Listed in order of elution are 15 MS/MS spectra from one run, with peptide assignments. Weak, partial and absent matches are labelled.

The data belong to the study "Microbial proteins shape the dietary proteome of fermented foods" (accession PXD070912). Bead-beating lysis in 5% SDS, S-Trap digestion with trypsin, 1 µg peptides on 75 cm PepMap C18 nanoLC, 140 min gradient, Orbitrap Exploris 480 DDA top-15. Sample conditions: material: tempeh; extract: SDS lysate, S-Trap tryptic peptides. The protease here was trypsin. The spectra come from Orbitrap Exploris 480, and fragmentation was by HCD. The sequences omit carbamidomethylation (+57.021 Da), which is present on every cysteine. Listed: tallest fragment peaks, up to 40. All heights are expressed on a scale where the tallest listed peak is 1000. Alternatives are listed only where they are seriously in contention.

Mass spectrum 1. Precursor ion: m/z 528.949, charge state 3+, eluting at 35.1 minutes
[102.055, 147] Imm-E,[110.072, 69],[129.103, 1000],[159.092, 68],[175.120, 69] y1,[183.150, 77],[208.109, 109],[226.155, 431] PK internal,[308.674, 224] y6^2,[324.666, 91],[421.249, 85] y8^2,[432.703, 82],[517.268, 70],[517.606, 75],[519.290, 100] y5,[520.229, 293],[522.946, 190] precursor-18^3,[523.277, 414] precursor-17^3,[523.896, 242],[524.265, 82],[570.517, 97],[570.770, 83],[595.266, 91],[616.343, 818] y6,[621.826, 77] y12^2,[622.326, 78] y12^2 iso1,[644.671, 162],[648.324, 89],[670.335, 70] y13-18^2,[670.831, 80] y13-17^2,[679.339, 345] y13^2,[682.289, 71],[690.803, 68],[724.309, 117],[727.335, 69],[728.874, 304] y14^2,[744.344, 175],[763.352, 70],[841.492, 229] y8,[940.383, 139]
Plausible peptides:
1) KVDENGTPKPSSLGR (confidence 0.99)
Elemental formula: C66H113N21O24
Residues whose order the peaks leave open: E4-T7, P8-K9, S11-G14

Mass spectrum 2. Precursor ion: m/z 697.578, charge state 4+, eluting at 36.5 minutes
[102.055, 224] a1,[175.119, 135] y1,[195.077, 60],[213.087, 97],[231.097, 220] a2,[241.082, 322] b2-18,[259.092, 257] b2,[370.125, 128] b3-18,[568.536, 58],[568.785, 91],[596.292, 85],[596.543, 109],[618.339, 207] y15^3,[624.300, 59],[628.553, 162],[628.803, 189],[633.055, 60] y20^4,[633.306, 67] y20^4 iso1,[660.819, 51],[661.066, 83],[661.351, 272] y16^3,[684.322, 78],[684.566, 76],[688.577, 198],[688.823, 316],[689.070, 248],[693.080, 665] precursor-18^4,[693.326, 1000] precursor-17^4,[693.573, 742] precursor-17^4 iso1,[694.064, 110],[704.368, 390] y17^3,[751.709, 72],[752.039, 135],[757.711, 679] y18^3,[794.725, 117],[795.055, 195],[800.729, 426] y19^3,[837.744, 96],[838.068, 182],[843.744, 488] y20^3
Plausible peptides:
1) EEEECEEGQIPRPRPQHPERER (confidence 0.90)
Elemental formula: C113H179N39O42S
Residues whose order the peaks leave open: G8-E21

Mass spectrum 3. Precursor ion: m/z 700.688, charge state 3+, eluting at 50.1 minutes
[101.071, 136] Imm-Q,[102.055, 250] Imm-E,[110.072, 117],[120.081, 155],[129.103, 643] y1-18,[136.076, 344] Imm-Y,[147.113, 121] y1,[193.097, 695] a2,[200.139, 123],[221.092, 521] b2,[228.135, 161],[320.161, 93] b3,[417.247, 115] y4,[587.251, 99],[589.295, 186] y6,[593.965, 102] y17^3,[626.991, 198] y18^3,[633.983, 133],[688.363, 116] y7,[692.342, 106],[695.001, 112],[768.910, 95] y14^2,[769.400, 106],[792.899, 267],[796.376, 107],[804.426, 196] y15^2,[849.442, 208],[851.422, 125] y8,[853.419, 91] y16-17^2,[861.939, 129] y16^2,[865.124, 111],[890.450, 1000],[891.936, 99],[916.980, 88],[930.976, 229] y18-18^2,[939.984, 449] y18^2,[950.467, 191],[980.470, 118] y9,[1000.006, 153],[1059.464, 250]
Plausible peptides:
1) GYVGDAAQKTKEYVGDAAQK at M+1 (confidence 0.98)
Elemental formula: C91H143N25O32
Residues whose order the peaks leave open: G1-Y2, A7-K11, G15-D16, A17-Q19

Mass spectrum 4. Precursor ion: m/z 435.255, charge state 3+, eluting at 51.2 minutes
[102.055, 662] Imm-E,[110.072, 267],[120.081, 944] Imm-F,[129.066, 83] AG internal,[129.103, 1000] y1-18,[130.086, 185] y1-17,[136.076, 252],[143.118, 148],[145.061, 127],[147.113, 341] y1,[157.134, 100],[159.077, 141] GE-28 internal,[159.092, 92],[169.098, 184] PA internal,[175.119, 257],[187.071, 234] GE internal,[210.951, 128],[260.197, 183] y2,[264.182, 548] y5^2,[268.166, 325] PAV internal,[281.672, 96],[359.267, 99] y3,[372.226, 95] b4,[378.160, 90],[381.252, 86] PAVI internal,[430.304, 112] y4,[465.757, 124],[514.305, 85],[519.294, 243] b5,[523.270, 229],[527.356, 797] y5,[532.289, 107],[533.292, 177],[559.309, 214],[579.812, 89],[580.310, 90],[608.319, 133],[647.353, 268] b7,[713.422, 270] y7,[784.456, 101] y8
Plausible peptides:
1) SKGVFAGEPAVIK at M+1 (confidence 0.99)
Elemental formula: C60H99N15O17
Residues whose order the peaks leave open: S1-V4

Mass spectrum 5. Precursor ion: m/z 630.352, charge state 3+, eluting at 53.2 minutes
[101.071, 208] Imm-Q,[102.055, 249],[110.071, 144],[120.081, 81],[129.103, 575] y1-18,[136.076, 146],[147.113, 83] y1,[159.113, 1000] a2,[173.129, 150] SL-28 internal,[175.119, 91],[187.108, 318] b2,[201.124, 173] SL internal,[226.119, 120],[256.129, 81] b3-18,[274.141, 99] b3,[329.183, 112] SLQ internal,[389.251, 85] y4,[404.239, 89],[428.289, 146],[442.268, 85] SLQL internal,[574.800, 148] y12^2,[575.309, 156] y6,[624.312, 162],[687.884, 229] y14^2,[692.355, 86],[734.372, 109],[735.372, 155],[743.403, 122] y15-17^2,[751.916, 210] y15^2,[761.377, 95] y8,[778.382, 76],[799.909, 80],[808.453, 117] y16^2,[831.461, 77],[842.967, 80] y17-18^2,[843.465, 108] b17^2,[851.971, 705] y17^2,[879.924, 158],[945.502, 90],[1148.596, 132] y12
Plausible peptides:
1) SVSLQLISATKADAN(deam)GKGK (confidence 0.95)
Elemental formula: C80H141N23O29
Residues whose order the peaks leave open: S1-V2, S8-K11, A12-D13, A14-N15, G16-K17

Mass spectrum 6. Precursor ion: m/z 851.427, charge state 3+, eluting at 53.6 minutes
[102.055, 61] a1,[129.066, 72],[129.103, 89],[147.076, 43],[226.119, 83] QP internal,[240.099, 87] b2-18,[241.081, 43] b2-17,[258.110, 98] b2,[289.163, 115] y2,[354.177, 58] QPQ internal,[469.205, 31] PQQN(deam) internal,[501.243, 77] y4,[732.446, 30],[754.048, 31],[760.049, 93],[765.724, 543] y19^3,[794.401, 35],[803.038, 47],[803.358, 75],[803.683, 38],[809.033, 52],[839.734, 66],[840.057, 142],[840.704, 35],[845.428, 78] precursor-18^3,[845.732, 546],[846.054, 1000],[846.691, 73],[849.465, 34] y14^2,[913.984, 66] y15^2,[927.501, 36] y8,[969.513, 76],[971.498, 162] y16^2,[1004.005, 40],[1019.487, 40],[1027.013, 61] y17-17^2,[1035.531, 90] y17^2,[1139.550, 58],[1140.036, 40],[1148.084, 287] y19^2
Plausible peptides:
1) EQPQQN(deam)ECQIQKLNALKPDNR (confidence 0.90)
Elemental formula: C105H174N34O38S
Residues whose order the peaks leave open: E1-Q2, P3-Q4, C8-L13, N14-K17, P18-D19, N20-R21

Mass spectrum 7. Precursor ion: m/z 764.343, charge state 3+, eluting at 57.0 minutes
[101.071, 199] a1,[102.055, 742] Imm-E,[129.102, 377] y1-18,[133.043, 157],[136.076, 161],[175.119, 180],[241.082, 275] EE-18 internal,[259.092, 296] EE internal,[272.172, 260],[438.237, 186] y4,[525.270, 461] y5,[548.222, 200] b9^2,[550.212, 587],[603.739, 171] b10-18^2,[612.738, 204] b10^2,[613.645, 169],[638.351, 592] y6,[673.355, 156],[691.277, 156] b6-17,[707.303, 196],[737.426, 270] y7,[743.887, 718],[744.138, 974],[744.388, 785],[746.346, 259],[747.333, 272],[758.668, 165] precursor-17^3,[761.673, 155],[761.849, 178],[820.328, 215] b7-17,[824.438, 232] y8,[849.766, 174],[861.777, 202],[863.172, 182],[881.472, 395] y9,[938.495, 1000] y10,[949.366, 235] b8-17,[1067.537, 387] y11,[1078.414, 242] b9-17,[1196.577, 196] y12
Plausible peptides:
1) QGQHQ(deam)QEEEEEGGSVLSGFSK (confidence 0.30)
2) QGQ(deam)HQQEEEEEGGSVLSGFSK (confidence 0.30)
3) QGQHQQ(deam)EEEEEGGSVLSGFSK (confidence 0.25)
Too few site-determining ions to place the modification firmly.

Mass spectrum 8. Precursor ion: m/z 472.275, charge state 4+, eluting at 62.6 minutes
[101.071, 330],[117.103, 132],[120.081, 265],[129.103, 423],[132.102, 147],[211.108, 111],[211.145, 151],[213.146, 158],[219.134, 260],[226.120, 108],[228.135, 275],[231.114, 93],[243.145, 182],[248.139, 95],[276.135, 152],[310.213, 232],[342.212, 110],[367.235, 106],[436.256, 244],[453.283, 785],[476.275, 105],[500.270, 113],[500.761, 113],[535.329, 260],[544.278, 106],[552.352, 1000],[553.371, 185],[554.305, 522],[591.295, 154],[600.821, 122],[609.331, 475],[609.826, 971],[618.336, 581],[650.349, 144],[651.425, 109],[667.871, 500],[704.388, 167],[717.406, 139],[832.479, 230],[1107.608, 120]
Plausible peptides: unidentified

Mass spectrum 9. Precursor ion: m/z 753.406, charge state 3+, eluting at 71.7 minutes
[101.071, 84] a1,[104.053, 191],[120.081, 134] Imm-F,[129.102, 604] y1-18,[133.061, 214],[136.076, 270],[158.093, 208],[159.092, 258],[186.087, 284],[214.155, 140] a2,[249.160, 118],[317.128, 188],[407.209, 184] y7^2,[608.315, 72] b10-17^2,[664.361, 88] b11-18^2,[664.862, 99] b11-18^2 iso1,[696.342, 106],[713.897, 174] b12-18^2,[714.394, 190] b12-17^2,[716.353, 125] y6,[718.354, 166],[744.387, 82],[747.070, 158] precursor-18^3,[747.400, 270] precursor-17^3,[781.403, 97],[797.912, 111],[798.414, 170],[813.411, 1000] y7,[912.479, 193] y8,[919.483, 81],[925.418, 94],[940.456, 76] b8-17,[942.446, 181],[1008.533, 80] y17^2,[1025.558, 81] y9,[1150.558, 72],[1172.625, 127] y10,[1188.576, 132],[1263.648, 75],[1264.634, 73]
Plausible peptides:
1) QIKNNN(deam)PFKFLVPPQESQK at M+1 (confidence 0.85)
Elemental formula: C103H161N27O30
Residues whose order the peaks leave open: Q1-I2, K3-K9, P14-K19

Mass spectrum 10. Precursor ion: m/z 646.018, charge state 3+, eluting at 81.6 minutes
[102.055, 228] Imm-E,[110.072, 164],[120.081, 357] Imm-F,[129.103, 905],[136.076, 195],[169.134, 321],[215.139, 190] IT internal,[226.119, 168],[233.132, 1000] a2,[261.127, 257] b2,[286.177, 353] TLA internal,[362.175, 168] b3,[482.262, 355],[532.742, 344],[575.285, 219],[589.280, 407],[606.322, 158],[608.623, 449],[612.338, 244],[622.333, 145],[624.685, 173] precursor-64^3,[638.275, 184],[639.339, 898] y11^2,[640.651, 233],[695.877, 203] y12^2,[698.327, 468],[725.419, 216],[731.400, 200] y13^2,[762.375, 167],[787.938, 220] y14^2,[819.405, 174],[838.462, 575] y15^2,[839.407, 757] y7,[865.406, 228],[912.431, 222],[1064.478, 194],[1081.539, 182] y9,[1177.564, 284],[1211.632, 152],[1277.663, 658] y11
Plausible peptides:
1) M(ox)ITLAIPVNKPGRFESF (confidence 0.90)
Elemental formula: C89H142N22O24S
Residues whose order the peaks leave open: M1-I2, P7-V8, N9-K10, P11-F17

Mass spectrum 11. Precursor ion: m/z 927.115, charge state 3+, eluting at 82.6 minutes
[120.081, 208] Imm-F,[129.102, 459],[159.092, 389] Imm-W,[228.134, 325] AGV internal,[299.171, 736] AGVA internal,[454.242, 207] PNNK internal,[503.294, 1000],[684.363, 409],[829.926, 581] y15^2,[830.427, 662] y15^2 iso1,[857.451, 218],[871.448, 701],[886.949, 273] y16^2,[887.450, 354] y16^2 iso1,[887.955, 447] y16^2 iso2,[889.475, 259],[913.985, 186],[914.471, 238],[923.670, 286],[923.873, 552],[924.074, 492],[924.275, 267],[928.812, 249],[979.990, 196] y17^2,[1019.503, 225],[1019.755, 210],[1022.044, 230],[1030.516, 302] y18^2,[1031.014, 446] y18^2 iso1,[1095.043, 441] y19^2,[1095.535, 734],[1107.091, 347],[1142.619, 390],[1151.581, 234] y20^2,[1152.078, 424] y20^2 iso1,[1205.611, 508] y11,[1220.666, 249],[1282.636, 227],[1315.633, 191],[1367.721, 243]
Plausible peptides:
1) SEGGFIETWNPNNKPFQCAGVALSR (confidence 0.90)
Elemental formula: C122H183N35O38S
Residues whose order the peaks leave open: S1-F5, P11-K14, P15-R25

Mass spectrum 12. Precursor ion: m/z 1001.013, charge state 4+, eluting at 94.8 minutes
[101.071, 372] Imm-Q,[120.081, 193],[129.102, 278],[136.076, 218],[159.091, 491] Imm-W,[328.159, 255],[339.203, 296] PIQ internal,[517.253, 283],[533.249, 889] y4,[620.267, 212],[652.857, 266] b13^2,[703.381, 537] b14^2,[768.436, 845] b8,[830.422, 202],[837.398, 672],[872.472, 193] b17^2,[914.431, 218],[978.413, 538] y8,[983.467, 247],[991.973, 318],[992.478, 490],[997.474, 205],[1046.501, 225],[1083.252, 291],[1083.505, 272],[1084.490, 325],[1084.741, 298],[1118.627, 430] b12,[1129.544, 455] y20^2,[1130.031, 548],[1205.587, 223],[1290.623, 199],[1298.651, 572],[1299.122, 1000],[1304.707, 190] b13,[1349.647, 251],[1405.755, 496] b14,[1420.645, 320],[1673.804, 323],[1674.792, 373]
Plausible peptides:
1) GIRVN(deam)GVAPGPVWTPIQPASKPAEMIQNLGCEVPM(ox)NR (confidence 0.50)

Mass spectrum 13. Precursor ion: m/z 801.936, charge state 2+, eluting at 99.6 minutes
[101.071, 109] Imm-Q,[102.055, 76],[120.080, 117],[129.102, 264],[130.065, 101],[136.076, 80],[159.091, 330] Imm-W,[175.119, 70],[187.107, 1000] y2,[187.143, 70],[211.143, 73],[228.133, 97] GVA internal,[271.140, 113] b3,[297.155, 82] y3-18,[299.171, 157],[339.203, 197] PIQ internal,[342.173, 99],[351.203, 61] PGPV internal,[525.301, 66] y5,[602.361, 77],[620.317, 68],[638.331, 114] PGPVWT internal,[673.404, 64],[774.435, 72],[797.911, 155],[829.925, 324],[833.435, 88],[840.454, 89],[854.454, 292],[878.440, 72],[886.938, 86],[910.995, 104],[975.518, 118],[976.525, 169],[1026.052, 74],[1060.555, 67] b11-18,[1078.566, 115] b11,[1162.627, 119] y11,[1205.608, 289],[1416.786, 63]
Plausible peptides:
1) VNGVAPGPVWTPIQPA (confidence 0.85)
Elemental formula: C75H115N19O20
Residues whose order the peaks leave open: V1-G3, V4-A5, P6-T11, P12-Q14, P15-A16

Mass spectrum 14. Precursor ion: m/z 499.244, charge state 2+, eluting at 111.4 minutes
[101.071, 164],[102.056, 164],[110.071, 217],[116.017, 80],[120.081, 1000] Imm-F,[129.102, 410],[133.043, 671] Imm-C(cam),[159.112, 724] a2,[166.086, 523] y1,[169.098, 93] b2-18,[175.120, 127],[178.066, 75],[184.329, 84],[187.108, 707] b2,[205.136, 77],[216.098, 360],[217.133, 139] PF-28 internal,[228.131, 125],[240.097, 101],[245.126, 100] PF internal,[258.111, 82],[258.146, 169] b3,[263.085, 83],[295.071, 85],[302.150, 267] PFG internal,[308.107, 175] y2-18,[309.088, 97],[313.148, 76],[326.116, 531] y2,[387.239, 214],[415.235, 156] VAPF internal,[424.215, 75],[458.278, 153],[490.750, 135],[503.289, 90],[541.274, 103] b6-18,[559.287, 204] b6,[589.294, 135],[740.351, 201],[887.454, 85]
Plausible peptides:
1) SVAPFGLCF (confidence 0.99)
Elemental formula: C47H68N10O12S
Residues whose order the peaks leave open: S1-V2, P4-G6

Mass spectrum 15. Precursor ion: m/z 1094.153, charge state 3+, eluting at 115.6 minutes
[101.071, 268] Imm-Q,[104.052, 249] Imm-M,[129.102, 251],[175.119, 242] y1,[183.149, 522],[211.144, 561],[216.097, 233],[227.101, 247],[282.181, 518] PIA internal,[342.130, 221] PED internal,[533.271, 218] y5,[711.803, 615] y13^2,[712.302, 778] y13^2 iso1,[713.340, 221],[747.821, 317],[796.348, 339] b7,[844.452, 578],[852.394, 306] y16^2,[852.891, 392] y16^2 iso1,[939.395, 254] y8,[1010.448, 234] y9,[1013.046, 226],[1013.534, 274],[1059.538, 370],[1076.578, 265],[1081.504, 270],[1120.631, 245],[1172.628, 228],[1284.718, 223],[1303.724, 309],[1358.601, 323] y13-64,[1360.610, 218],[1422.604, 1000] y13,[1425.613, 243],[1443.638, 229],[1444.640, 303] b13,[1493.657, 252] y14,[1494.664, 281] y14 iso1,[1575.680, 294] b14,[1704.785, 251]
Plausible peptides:
1) YGDVFDVYGDLAQ(deam)MPIAPEDAAMM(ox)QSAEAR at M+2 (confidence 0.45)
2) YGDVFDVYGDLAQMPIAPEDAAMM(ox)QSAEAR at M+3 (confidence 0.25)
3) YGDVFDVYGDLAQMPIAPEDAAM(ox)MQSAEAR at M+3 (confidence 0.20)